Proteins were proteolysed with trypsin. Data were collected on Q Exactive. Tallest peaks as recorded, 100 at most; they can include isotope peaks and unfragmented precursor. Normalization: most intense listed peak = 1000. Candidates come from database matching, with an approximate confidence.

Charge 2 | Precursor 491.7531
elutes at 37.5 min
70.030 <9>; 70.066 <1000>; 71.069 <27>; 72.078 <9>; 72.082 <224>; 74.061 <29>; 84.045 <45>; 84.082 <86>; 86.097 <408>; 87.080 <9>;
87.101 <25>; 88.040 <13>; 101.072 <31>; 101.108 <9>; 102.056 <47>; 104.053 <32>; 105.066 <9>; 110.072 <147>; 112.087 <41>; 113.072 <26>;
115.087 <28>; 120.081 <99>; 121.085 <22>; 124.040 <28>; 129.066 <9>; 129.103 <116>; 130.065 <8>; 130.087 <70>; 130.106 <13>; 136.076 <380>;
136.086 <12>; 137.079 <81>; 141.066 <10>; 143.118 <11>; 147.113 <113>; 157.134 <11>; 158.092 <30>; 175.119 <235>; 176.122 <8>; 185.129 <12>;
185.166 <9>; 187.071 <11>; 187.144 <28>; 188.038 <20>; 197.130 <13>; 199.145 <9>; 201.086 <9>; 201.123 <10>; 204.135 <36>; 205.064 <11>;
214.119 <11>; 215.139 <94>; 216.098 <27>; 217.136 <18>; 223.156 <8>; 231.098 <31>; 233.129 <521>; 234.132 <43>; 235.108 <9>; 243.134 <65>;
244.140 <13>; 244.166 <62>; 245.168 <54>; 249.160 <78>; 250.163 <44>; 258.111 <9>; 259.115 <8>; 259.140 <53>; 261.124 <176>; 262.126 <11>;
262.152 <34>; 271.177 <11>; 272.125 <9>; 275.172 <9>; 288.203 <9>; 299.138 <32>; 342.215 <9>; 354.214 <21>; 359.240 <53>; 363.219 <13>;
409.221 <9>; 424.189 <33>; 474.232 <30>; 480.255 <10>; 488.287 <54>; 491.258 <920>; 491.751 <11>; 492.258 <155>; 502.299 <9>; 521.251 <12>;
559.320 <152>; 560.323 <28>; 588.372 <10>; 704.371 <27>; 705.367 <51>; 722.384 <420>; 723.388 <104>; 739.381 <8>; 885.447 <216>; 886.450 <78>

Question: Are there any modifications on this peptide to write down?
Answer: None to report.

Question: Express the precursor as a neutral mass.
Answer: Mass (neutral) 981.492 Da, computed as (m/z − 1.00728) × 2.

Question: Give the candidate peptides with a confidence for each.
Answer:
- PYYAEALR | 0.99

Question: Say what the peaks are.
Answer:
imm P	70.066
a2+	233.129
y6+	722.384
imm L/I	86.097
imm Y	136.076
y1+	175.119
y7+	885.447
b2+	261.124
y5+	559.320
y6+ iso1	723.388
imm Y iso1	137.079
y7+ iso1	886.450
y4+	488.287
y3+	359.240
imm E	102.056
imm E-H2O	84.045
a2+ iso1	234.132
imm R-NH3	112.087
b3+	424.189
y1-NH3+	158.092
y5+ iso1	560.323
y6-H2O+	704.371
imm P iso1	71.069
imm L/I iso1	87.101
internal AL	185.129
b2+ iso1	262.126
internal AL-CO	157.134
y2-NH3+	271.177
prec++	491.751
internal YA	235.108
y3-NH3+	342.215
internal AEA	272.125
y2+	288.203
internal AE	201.086
y1+ iso1	176.122

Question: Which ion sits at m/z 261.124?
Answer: mz=261.124; ion=b2+; description=the first 2 residues (PY), charge 1+

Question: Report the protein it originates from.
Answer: 3-hydroxyacyl-CoA dehydrogenase (Pden_0197, A1AYG9), residues 199 to 206.

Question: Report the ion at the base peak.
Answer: The ion at m/z 70.066 is imm P, corresponding to the immonium ion of proline.